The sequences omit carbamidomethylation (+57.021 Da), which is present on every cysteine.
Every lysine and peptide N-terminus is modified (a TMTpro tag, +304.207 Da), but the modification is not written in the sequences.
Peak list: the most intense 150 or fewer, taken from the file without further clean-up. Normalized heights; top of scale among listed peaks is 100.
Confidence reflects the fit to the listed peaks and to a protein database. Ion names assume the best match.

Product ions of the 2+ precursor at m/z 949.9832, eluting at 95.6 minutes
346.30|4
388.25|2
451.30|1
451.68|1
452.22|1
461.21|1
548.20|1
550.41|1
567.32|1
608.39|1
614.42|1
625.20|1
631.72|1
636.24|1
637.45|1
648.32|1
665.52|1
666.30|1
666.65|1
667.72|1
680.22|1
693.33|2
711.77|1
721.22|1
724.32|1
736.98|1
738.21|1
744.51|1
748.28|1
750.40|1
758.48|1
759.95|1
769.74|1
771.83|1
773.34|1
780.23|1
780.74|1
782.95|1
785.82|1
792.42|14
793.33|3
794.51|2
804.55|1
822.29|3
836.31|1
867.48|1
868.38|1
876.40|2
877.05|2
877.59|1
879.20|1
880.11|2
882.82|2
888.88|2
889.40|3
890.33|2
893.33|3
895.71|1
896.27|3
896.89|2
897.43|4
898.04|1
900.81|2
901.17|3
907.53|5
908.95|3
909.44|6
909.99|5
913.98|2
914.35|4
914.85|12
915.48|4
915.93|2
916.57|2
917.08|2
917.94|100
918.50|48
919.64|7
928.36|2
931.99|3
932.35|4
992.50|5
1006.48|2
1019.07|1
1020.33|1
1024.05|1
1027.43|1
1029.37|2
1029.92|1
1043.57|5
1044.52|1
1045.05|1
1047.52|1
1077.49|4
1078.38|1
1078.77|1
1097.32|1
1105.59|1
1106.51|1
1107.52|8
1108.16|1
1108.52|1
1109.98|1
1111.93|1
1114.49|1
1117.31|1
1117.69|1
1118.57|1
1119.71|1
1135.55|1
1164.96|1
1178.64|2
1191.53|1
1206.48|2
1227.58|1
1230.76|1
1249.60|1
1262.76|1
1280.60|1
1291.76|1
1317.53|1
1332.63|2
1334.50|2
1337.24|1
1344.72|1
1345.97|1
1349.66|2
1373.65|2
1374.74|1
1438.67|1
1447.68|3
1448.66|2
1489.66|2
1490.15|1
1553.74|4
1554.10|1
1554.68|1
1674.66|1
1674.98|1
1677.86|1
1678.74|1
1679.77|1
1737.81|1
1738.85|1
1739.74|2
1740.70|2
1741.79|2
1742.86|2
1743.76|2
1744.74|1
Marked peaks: 346.30 is y3 | 792.42 is y7 | 907.53 is y8 | 1077.49 is y10 | 1447.68 is y13 | 822.29 is b4 | 893.33 is b5 | 992.50 is b6 | 1107.52 is b7 | 1553.74 is b11 | 889.40 is y8-H2O | 876.40 is b5-NH3 | 793.33 is y7 iso1 | 1078.38 is y10 iso1 | 1448.66 is y13 iso1
Best hit: M[+15.9949]LQEAVDALFDNGR, 0.99
PTMs: oxidation on M1; Matched intensity: 16%; Residues the ladder does not order: L2-E4, A8-D11, N12-R14

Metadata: Organism of origin: Streptomyces formicae. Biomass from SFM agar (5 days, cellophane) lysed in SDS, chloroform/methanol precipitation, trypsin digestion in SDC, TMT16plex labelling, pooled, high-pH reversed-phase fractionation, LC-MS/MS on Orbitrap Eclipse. Experimental condition: material: whole-cell biomass; medium: SFM agar; time: 5 days growth. Digestion protease: trypsin. The measurements used Orbitrap Eclipse as the mass spectrometer and CID for fragmentation. Fragment tolerance: 0.5 m/z.